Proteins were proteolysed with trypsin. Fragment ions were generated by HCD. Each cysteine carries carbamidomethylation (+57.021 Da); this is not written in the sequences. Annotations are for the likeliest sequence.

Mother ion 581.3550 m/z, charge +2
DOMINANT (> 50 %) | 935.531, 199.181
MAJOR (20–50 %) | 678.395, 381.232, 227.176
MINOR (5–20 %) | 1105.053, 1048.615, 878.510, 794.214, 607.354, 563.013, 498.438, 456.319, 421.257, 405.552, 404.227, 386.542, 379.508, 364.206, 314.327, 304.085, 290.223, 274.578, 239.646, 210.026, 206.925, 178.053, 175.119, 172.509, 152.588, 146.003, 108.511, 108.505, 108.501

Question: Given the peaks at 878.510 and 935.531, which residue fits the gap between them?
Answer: Measured gap 57.021 versus residue mass 57.021: a match to glycine (G).

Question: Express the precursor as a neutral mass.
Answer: The calculation (m/z − 1.00728) × 2 returns 1160.695 Da.

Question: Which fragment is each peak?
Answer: y1 175.119, y3 421.257, y5 607.354, y6 678.395, y8 878.510, y9 935.531, y10 1048.615, b2 227.176, y3-NH3 404.227, a2 199.181

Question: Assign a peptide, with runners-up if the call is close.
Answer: LLGSLASVFVR
Assignment confidence: confident, 99%
Not ruled out: none close

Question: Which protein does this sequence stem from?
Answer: Histone deacetylase 4 (HDAC4, P56524), residues 738 to 748.